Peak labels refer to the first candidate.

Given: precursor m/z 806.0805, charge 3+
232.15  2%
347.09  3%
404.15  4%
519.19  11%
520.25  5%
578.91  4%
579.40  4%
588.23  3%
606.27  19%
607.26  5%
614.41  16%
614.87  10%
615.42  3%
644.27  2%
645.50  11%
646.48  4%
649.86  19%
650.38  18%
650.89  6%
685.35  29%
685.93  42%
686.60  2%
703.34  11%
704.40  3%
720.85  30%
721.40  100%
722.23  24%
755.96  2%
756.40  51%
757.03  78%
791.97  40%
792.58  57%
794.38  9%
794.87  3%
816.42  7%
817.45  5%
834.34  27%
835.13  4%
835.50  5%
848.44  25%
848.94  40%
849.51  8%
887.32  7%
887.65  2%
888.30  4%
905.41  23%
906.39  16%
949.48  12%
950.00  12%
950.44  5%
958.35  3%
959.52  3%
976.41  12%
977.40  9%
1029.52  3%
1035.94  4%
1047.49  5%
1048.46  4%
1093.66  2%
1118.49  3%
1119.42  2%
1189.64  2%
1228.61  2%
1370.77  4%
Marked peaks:
y2 +GR	232.15
y3 +D	347.09
y4 +G	404.15
y5 +D	519.19
y6 +S	606.27
y8 +LD	834.34
y9 +A	905.41
y10 +A	976.41
y11 +A	1047.49
y12 +A	1118.49
y13 +A	1189.64
b4	645.50
b10(2+)	614.41
b11(2+) +A	649.86
b12(2+) +A	685.35
b13(2+) +A	720.85
b14(2+) +A	756.40
b15(2+) +A	791.97
b16(2+) +L	848.94
b18(2+) +DS	950.00
y6-H2O	588.23
y7-H2O	703.34
y8-H2O	816.42
y9-H2O	887.32
y10-H2O	958.35
y11-H2O	1029.52
y6 M+1	607.26
b4 M+1	646.48
y7-H2O M+1	704.40
y9 M+1	906.39
y10 M+1	977.40
y11 M+1	1048.46
y12 M+1	1119.42
Candidate sequences:
#1 (+304.21)-ALGVPEDVAAAAAAALDSDGDGR | firm, 99%
Mods: a TMTpro tag on the N-terminus
Elemental formula: C95[13C]7H167N27[15N]2O38
Matched intensity: 49%
Backbone bonds with an ion: 13 of 22
Protein: Putative calcium binding protein (KY5_3550c, A0A291QAI0)
Position in protein: 130-152
Species: Streptomyces formicae
Precursor neutral mass: 2415.220 Da

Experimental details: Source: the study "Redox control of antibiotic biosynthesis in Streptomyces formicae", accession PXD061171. Sample species: Streptomyces formicae. Experimental condition: material: whole-cell biomass; medium: SFM agar; time: 5 days growth. Digested with trypsin. Recorded with CID fragmentation (instrument: Orbitrap Eclipse). The fragment scans are low resolution (about ±0.5 m/z).